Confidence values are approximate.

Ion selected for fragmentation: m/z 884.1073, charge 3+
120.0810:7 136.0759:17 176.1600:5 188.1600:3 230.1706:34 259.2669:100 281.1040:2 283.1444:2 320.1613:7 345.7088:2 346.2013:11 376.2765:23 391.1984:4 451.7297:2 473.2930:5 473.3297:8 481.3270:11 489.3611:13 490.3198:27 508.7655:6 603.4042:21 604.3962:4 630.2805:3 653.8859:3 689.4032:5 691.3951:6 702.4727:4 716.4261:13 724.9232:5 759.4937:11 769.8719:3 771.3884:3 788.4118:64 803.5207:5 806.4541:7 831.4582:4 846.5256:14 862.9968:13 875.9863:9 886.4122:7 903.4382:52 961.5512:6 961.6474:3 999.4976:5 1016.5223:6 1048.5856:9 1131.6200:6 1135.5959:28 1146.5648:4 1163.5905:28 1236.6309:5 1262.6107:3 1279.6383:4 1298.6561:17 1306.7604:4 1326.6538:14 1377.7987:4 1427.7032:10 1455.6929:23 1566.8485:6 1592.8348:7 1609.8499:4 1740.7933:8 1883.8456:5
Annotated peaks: 376.2765 y1; 490.3198 y2; 603.4042 y3; 702.4727 y4; 759.4937 y5; 846.5256 y6; 961.5512 y7; 1048.5856 y8; 788.4118 b5; 903.4382 b6; 1016.5223 b7; 508.7655 b7^2; 1163.5905 b8; 1326.6538 b9; 1455.6929 b10; 473.2930 y2-17; 1131.6200 y9-64; 771.3884 b5-17; 886.4122 b6-17; 999.4976 b7-17; 1146.5648 b8-17; 1740.7933 b13-64; 1135.5959 a8; 1298.6561 a9; 1427.7032 a10; 120.0810 immonium F; 136.0759 immonium Y; 230.1706 whole tag
Shortlist:
1. (tmt)-TREGN(deam)DLFYEM(ox)SDSGVINK(tmt) (prob. 95%)
Mods: a TMT 6/10/11-plex tag on the N-terminus, deamidation on N5, oxidation on M11 and a TMT 6/10/11-plex tag on K19 | Formula: C108[13C]8H182N26[15N]2O40S | Precursor mass error: +0.1 ppm | Explained intensity: 61% | Bond coverage: 14 of 18 | Protein match: ATP synthase subunit beta (atpD, P37809) | Position in protein: 192-210 | Organism: Bacillus subtilis | Precursor neutral mass: 2649.300 Da | Residues the ladder does not order: T1-N5

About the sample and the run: This one is from Bacillus subtilis PY79. Conditions of this sample: strain: PY79; material: mature spores; extract: high pH reversed-phase peptide fraction; fraction: 2. Proteins were cut into peptides with trypsin. MS used: Orbitrap Fusion.